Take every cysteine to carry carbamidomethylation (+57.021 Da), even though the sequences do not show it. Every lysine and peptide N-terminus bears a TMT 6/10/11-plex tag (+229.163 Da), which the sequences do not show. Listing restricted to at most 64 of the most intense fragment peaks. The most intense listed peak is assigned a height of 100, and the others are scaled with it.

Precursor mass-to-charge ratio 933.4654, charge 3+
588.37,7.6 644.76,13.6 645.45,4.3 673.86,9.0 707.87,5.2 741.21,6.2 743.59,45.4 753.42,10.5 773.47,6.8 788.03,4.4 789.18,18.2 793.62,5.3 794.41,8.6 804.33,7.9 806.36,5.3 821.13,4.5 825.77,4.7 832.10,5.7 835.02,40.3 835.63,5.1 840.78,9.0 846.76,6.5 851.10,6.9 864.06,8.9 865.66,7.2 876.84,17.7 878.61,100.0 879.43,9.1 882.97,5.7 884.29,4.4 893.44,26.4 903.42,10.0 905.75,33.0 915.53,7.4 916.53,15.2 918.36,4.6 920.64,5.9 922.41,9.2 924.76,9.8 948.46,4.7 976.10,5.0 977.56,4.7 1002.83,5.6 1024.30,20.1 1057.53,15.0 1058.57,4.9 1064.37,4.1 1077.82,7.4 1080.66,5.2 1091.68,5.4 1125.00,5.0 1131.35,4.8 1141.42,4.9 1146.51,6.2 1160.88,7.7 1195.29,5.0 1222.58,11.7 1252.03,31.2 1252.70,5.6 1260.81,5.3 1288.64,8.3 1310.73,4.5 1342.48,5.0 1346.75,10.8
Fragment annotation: 673.86 -> b11++, 753.42 -> b12++, 789.18 -> b13++, 915.53 -> b7, 948.46 -> y8-NH3, 1024.30 -> b17++, 1080.66 -> b18++, 1222.58 -> y10, 1252.03 -> b21-H2O++, 1288.64 -> b10
Suggested sequence: GAPFDPTFILGCAPCNVICSIIF (0.60)

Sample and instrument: Sample from Rattus norvegicus. The sample: strain: Han Wistar (RjHan:WI); time: 12 weeks on diet; diet: CDAA and CSAA animals mixed in one TMT plex. Proteolytic enzyme: trypsin. Setup: Orbitrap Fusion Lumos, CID. Fragment tolerance: 0.5 m/z.